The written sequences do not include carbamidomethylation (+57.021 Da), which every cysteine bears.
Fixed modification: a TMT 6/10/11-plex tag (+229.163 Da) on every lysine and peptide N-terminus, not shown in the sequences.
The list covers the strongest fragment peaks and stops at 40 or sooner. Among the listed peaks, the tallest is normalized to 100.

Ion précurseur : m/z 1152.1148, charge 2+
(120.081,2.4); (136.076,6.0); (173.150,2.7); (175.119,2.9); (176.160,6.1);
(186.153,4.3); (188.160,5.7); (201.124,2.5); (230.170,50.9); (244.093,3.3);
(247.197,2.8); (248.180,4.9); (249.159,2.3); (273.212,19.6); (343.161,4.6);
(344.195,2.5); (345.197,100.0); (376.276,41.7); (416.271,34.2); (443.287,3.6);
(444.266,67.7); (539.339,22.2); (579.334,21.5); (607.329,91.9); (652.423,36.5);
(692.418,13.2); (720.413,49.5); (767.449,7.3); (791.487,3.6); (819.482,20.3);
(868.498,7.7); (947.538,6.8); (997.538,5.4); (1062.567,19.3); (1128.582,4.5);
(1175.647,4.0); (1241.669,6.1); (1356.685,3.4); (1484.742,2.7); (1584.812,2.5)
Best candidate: DVYIVQDLMETDLYK [confident, 99%]
Modified residues: only the fixed ones; Calculated mass: 2302.2172 Da; Mass error: -0.9 ppm; Cleavages seen: 14 of 14; Residues the ladder does not order: none
Peak annotations:
136.076	Y immonium
230.170	cleaved tag
244.093	internal-QD
343.161	internal-VQD
345.197	b1
376.276	y1
416.271	a2
444.266	b2
539.339	y2
579.334	a3
607.329	b3
652.423	y3
692.418	a4
720.413	b4
767.449	y4
791.487	a5
819.482	b5
868.498	y5
947.538	b6
997.538	y6
1062.567	b7
1128.582	y7
1175.647	b8
1241.669	y8
1356.685	y9
1484.742	y10

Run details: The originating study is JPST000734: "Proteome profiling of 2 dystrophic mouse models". The sample was taken from Mus musculus. The sample: strain: C57BL/6 background; material: tibialis anterior muscle; health: mixed: healthy and Duchenne muscular dystrophy models; multiplexed genotypes: wild type, mdx, mdx52 (3 mice each); fraction: IEF fraction 07. Digest: trypsin. Spectra were recorded on Q Exactive using HCD fragmentation.